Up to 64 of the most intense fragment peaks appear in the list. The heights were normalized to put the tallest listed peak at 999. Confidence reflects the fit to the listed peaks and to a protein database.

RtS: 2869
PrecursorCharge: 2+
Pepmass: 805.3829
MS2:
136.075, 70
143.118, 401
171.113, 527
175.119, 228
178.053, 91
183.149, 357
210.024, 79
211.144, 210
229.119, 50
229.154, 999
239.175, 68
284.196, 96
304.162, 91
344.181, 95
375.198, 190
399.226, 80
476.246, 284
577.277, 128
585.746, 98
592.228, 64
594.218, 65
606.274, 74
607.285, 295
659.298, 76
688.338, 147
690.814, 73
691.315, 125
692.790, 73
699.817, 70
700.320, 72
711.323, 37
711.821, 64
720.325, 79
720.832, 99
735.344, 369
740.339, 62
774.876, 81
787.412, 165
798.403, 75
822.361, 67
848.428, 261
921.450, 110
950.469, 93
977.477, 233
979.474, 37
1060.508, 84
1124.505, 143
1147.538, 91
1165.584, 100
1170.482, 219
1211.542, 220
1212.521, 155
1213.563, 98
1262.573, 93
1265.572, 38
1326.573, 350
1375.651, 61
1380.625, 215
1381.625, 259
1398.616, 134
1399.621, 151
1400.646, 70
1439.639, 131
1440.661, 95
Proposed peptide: AVLDSM[Oxidation]ELQMTAER, 99%
PTMs: oxidation on M6 | Chemical formula: C65H112N18O25S2 | Error: +1.6 ppm | Intensity explained: 47% | Protein match: Uncharacterized protein slr1128 (slr1128, P72655) | Residues: 167-180 | Taxon: Synechocystis sp. | Neutral mass: 1608.751 Da
Assigned peaks:
- a2, 143.118
- b2, 171.113
- y1, 175.119
- int(LD), 229.119
- b3, 284.196
- y2, 304.162
- y3, 375.198
- b4, 399.226
- y4, 476.246
- y10++, 606.274
- y5, 607.285
- y12-H2O++, 711.323
- y12-NH3++, 711.821
- y12++, 720.325
- y12++ M+1, 720.832
- y6, 735.344
- y7, 848.428
- y8, 977.477
- y9-CH4SO, 1060.508
- y9, 1124.505
- y10-CH4SO, 1147.538
- y10, 1211.542
- y11-CH4SO, 1262.573
- y11, 1326.573
- y12-CH4SO, 1375.651
- y12, 1439.639

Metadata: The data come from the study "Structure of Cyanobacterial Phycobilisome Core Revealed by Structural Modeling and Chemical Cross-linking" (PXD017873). The sample comes from Synechocystis sp. PCC 6803 substr. GT-S. Recorded for this sample: treatment: BS3 chemical cross-linking. The proteins were cleaved with trypsin. Acquisition was done on Q Exactive HF.